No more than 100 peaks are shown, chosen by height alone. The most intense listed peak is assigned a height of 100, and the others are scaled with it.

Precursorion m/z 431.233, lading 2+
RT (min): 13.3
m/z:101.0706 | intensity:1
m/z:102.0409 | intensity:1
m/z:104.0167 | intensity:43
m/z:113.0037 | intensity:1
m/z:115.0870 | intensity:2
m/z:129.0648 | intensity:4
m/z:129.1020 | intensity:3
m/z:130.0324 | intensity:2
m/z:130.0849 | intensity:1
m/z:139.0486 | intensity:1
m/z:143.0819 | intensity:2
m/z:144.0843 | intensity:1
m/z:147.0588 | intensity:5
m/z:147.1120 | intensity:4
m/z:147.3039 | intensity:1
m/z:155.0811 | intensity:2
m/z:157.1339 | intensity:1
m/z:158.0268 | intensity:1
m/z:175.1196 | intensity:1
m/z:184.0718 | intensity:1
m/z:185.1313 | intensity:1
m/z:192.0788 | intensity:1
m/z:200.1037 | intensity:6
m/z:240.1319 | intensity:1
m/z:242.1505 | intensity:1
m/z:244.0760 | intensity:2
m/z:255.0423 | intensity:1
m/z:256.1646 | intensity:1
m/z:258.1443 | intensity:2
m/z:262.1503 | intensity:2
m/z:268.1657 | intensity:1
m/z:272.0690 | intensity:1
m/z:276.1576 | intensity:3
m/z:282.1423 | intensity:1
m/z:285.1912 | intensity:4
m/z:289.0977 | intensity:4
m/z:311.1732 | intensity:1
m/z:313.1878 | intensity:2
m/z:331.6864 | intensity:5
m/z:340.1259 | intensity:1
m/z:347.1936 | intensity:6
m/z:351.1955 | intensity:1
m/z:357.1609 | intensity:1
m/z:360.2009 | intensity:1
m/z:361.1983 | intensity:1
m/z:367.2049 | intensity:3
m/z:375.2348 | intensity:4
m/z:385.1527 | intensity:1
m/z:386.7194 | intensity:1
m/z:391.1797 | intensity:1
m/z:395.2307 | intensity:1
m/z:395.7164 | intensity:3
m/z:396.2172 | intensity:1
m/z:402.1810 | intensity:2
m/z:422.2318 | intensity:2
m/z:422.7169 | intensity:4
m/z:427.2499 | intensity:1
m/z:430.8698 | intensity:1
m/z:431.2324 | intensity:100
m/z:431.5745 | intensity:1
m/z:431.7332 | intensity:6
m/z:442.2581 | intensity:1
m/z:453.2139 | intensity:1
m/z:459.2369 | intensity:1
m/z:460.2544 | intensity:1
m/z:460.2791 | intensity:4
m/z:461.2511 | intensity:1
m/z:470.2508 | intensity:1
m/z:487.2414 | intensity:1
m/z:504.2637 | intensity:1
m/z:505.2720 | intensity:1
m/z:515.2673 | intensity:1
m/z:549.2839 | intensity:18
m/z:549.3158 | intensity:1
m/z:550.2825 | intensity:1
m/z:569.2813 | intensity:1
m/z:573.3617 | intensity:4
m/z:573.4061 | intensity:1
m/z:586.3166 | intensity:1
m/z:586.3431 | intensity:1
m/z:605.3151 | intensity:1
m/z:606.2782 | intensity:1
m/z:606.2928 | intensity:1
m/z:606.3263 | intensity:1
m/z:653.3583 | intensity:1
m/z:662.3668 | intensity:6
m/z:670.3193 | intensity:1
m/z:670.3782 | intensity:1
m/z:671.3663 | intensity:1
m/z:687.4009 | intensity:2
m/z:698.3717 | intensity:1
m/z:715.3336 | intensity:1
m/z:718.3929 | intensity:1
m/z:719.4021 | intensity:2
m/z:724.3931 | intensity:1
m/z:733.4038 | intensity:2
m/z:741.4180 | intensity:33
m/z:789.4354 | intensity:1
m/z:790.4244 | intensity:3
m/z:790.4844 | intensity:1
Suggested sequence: AGALC(pam)LSR
How sure: good
Close rivals: nothing close
Molecular formula: C35H64N12O11S | Calculated monoisotopic mass: 860.4538 Da | Bond coverage: 7 of 7 | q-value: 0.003 | Protein match: Alpha-2-macroglobulin (A2M, Q7SIH1) | Position in protein: 769-776 | Taxon: Bos taurus | Order not fixed by the main ion series: none
Assigned peaks: 101.0706 a2 | 129.0648 b2 | 175.1196 y1 | 200.1037 b3 | 242.1505 internal-GAL | 262.1503 y2 | 285.1912 a4 | 313.1878 b4 | 331.6864 y5^2+ | 367.2049 y6^2+ | 375.2348 y3 | 395.7164 y7^2+ | 396.2172 y7^2+ 13C | 422.2318 precursor-H2O^2+ | 422.7169 precursor-NH3^2+ | 431.2324 precursor^2+ | 431.7332 precursor^2+ 13C | 549.2839 y4 | 550.2825 y4 13C | 662.3668 y5 | 733.4038 y6 | 790.4244 y7

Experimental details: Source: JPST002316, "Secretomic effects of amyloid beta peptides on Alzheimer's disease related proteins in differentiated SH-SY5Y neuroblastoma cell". The sample comes from Homo sapiens. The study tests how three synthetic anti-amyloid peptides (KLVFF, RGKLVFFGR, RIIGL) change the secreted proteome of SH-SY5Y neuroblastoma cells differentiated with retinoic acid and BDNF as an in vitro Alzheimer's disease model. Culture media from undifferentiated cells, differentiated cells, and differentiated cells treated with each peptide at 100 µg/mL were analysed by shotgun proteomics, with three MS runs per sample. Digestion enzyme: trypsin. Precursor fragmentation: HCD.